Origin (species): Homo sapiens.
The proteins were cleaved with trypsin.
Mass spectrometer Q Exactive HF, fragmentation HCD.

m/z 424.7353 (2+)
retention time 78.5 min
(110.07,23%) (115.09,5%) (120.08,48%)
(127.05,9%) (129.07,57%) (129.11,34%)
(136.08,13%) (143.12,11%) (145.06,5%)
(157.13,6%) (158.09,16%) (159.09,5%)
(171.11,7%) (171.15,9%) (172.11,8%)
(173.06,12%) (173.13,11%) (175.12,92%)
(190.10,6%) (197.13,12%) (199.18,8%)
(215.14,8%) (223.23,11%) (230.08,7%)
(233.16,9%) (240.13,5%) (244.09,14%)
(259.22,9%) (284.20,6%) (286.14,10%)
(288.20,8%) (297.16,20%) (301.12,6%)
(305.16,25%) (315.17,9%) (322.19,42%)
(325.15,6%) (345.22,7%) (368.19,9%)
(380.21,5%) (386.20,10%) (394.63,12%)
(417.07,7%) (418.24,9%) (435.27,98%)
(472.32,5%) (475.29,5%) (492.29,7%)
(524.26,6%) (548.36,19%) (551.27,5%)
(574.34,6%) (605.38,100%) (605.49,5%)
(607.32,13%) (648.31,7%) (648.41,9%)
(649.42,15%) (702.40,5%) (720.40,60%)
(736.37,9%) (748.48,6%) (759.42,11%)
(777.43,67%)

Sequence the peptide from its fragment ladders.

Precursor m/z 424.7353 at 2+ works out to 847.456 Da neutral mass.

y ions, from the C-terminus, starting at water plus a proton (19.018):
y1 175.12: +156.10 = R
y2 322.19: +147.07 = F
y3 435.27: +113.08 = L/I
y4 548.36: +113.09 = L/I
y5 605.38: +57.02 = G
y6 720.40: +115.02 = D
y7 777.43: +57.03 = G
Whole peptide (MH+) minus the last y ion: 71.03 = A

b ladder, read from the N-terminal end, beginning with a proton (1.007):
b ion 129.07: +128.06 = a gap that could be Q, or A + G
b ion 244.09: +115.02 = D
b ion 301.12: +57.03 = G

The peptide in the match is AGDGLLFR, at 847.455 Da by calculation. Note that the steps do not separate L from I.

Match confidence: confident
Ion assignments:
120.08: imm F
129.07: b2
143.12: internal-GL-CO
145.06: internal-GD-CO
158.09: y1-NH3
171.11: internal-GL
173.06: internal-GD
175.12: y1
230.08: internal-GDG
244.09: b3
284.20: internal-GLL
286.14: internal-DGL
301.12: b4
305.16: y2-NH3
322.19: y2
380.21: y7-H2O^2+
418.24: y3-NH3
435.27: y3
548.36: y4
605.38: y5
702.40: y6-H2O
720.40: y6
759.42: y7-H2O
777.43: y7